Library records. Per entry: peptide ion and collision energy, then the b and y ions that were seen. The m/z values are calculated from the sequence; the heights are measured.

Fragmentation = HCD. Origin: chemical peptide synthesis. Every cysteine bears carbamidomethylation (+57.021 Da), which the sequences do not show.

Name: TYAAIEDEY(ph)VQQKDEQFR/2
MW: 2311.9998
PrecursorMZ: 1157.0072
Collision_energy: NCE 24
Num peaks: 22
175.119 330 y1
322.187 120 y2
336.155 130 b3
407.193 470 b4
450.246 150 y3
520.277 140 b5
579.289 490 y4
649.319 210 b6
694.315 539 y5
764.346 200 b7
822.410 360 y6
832.851 160 y12^2
897.373 400 y13^2
950.469 420 y7
953.915 549 y14^2
989.433 909 y15^2
1024.952 999 y16^2
1078.528 539 y8
1177.596 410 y9
1420.626 180 y10
1549.668 200 y11
1664.695 200 y12

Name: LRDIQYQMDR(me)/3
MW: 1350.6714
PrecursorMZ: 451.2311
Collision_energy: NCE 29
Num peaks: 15
189.135 410 y1
249.655 10 b4^2
270.192 20 b2
304.162 230 y2
313.685 110 b5^2
363.666 20 y5^2
385.219 360 b3
395.216 20 b6^2
435.202 939 y3
498.303 549 b4
563.261 579 y4
626.362 999 b5
726.324 579 y5
789.425 190 b6
917.484 20 b7

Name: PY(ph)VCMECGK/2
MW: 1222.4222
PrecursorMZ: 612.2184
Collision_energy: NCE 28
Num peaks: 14
147.113 290 y1
204.134 410 y2
341.090 999 b2
364.165 639 y3
440.158 450 b3
493.208 190 y4
600.189 390 b4
624.248 240 y5
731.229 270 b5
784.279 569 y6
860.272 440 b6
883.347 909 y7
1020.302 70 b7
1126.377 569 y8

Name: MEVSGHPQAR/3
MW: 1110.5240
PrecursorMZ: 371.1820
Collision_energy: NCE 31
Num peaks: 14
175.119 70 y1
236.137 90 y4^2
246.156 40 y2
261.090 120 b2
304.667 120 y5^2
333.178 60 y6^2
374.215 60 y3
376.694 260 y7^2
426.228 140 y8^2
471.267 999 y4
490.749 40 y9^2
608.326 40 y5
665.348 110 y6
752.380 210 y7

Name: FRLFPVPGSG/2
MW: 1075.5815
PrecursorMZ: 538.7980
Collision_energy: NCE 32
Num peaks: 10
163.071 90 y2
220.093 40 y3
304.177 20 b2
317.146 829 y4
331.195 70 b5^2
417.261 20 b3
564.329 160 b4
661.382 60 b5
760.450 999 b6
914.525 80 b8

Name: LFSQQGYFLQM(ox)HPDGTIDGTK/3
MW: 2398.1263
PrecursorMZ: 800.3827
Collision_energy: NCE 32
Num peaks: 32
147.113 150 y1
248.160 80 y2
261.160 609 b2
305.182 639 y3
348.192 110 b3
420.209 230 y4
452.225 40 y9^2
476.250 50 b4
520.754 60 y10^2
533.293 80 y5
594.272 60 y11^2
604.309 50 b5
634.341 30 y6
658.301 90 y12^2
661.330 20 b6
691.362 280 y7
714.843 200 y13^2
788.377 290 y14^2
806.389 130 y8
824.394 40 b7
869.909 110 y15^2
898.420 460 y16^2
903.442 999 y9
962.449 130 y17^2
1026.478 30 y18^2
1040.501 260 y10
1069.994 150 y19^2
1143.528 10 y20^2
1187.536 120 y11
1315.595 60 y12
1428.679 80 y13
1575.747 40 y14

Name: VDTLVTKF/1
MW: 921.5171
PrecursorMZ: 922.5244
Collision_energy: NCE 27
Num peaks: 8
294.181 210 y2
316.150 420 b3
395.229 709 y3
429.234 999 b4
494.297 280 y4
528.303 410 b5
629.350 280 b6
708.429 340 y6

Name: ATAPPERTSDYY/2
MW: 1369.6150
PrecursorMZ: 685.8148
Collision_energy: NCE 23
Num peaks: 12
173.092 20 b2
182.081 40 y1
345.145 40 y2
513.746 20 b10^2
564.254 999 y9^2
595.278 70 b11^2
599.772 180 y10^2
1026.485 50 b10
1030.448 80 y8
1127.500 130 y9
1189.548 30 b11
1198.537 30 y10

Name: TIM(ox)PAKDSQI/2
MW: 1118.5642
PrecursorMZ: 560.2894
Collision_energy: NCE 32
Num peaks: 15
132.102 110 y1
215.139 450 b2
260.160 10 y2
362.174 220 b3
379.706 20 y7^2
430.713 10 b8^2
453.223 180 y8^2
459.227 20 b4
530.264 20 b5
590.314 170 y5
661.352 90 y6
758.404 999 y7
860.418 20 b8
905.440 280 y8
988.477 30 b9